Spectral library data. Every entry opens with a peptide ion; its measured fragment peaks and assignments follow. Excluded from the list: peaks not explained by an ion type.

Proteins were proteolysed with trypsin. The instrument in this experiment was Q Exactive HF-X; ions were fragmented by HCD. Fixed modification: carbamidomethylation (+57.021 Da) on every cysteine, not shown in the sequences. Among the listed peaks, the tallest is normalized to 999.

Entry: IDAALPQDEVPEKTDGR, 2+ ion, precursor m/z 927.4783
BEGIN PEAKS
[115.088, 11] (internal AA-CO)
[143.083, 11] (internal AA)
[175.121, 13] (y1)
[185.131, 19] (internal AL)
[187.074, 15] (internal DA)
[211.147, 13] (internal LP)
[226.122, 51] (internal PQ)
[229.121, 47] (b2)
[232.143, 202] (y2)
[256.168, 48] (internal AAL)
[258.112, 203] (internal DAA)
[300.159, 210] (b3)
[326.175, 20] (internal EVP)
[341.150, 68] (internal PQD)
[343.202, 123] (a4)
[347.173, 24] (y3)
[353.187, 35] (b4-H2O)
[371.197, 773] (b4)
[448.220, 49] (y4)
[454.236, 17] (internal LPQD)
[456.288, 123] (a5)
[470.195, 71] (internal PQDE)
[484.282, 155] (b5)
[569.264, 106] (internal PQDEV)
[573.282, 11] (y10²⁺)
[576.317, 49] (y5)
[637.313, 18] (y11²⁺)
[676.836, 40] (y12-H2O²⁺)
[685.840, 916] (y12²⁺)
[742.383, 143] (y13²⁺)
[777.903, 46] (y14²⁺)
[785.389, 10] (y7-NH3)
[802.416, 373] (y7)
[813.420, 102] (y15²⁺)
[824.431, 14] (b8)
[870.935, 15] (y16²⁺)
[901.487, 70] (y8)
[918.477, 40] (precursor-H2O²⁺)
[953.466, 12] (b9)
[1030.531, 85] (y9)
[1052.537, 27] (b10)
[1145.557, 84] (y10)
[1256.593, 14] (y11-NH3)
[1273.611, 37] (y11)
[1352.652, 26] (y12-H2O)
[1353.647, 31] (y12-NH3)
[1370.672, 999] (y12)
[1622.801, 30] (b15)
END PEAKS
Confidence: high, 99%

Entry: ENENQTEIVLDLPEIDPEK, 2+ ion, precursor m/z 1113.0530
BEGIN PEAKS
[102.057, 59] (a1)
[129.104, 95] (y1-H2O)
[130.089, 61] (y1-NH3)
[147.115, 179] (y1)
[226.085, 190] (b2-H2O)
[227.107, 81] (internal PE)
[243.113, 107] (internal NQ)
[243.138, 50] (internal EI)
[244.096, 184] (b2)
[355.129, 146] (b3-H2O)
[373.139, 84] (b3)
[373.213, 830] (y3)
[455.218, 241] (internal DLPE)
[469.173, 121] (b4-H2O)
[487.187, 101] (b4)
[488.242, 425] (y4)
[597.234, 228] (b5-H2O)
[601.329, 152] (y5)
[615.245, 199] (b5)
[698.283, 188] (b6-H2O)
[699.269, 158] (b6-NH3)
[716.293, 107] (b6)
[730.375, 49] (y6)
[827.433, 999] (y7)
[845.336, 127] (b7)
[941.395, 80] (b8-NH3)
[958.424, 131] (b8)
[1039.479, 75] (b9-H2O)
[1040.474, 131] (b9-NH3)
[1055.539, 513] (y9)
[1104.538, 69] (precursor-NH3²⁺)
[1168.625, 747] (y10)
[1267.695, 679] (y11)
[1380.780, 331] (y12)
[1509.824, 185] (y13)
[1610.869, 202] (y14)
END PEAKS
Confidence: fairly high, 90%